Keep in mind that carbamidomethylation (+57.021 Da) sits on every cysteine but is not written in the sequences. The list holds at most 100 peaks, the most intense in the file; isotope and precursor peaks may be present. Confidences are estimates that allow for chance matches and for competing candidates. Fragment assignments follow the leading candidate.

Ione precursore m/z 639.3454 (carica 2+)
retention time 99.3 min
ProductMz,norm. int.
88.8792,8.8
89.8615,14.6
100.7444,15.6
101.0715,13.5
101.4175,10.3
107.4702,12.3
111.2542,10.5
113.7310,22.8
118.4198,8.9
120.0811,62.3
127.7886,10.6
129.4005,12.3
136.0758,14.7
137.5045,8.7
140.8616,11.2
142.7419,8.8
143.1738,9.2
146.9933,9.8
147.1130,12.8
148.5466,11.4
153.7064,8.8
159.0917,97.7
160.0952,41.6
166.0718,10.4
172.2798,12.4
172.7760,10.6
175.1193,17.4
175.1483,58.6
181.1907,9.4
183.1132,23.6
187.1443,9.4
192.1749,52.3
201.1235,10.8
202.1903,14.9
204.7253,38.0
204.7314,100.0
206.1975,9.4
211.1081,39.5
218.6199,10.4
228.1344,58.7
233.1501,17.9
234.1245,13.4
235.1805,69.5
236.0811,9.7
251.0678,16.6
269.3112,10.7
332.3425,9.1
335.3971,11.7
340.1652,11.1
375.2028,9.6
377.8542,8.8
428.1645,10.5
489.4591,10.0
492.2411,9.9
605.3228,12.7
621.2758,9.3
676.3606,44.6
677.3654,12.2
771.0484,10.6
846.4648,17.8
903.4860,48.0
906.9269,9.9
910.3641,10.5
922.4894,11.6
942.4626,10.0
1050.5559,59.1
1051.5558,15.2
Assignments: [(120.0811, "Imm-F"), (159.0917, "Imm-W"), (175.1193, "y1"), (211.1081, "b2-NH3"), (228.1344, "b2"), (375.2028, "b3"), (492.2411, "y3"), (605.3228, "y4"), (676.3606, "y5"), (677.3654, "y5+i"), (846.4648, "y7"), (903.4860, "y8"), (1050.5559, "y9"), (1051.5558, "y9+i")]
Sequence: LNFGGIALMWR
Confidence in the match: secure
Chemical formula: C60H92N16O13S
Calculated monoisotopic mass: 1276.6750 Da
Backbone bonds with an ion: 7 of 10
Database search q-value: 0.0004
Neutral mass: 1276.676 Da

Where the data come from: Peptides were generated by digestion with trypsin. The spectra were recorded on Q Exactive.